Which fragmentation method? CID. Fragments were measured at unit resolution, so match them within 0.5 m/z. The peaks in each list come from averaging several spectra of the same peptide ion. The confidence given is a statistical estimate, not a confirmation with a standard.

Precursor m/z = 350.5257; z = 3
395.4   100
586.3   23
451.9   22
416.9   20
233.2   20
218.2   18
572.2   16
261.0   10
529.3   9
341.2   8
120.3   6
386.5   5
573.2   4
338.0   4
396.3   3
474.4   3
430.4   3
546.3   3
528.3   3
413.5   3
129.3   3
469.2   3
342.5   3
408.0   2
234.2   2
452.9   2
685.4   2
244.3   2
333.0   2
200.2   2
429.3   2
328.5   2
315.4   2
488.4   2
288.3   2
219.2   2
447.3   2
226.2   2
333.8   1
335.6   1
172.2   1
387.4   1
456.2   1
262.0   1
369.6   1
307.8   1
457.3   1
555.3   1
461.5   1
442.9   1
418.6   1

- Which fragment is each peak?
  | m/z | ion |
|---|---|
| 218.2 | y2 |
| 233.2 | a2 |
| 261.0 | b2 |
| 338.0 | y6++ |
| 395.4 | y7++ |
| 416.9 | b7++ |
| 451.9 | y8++ |
| 528.3 | y5-H2O |
| 529.3 | y5-NH3 |
| 546.3 | y5 |
| 586.3 | b5-NH3 |

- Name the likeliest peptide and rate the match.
  FIDKVNDAK (high, 99%)

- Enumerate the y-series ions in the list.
  y2, y5, y6, y7 and y8.

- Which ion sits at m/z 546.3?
  m/z 546.3 is due to y5, that is, the last 5 residues (VNDAK), charge 1+.

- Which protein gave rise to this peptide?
  Putative glucose-6-phosphate 1-epimerase (yeaD, P39173), residues 184 to 192.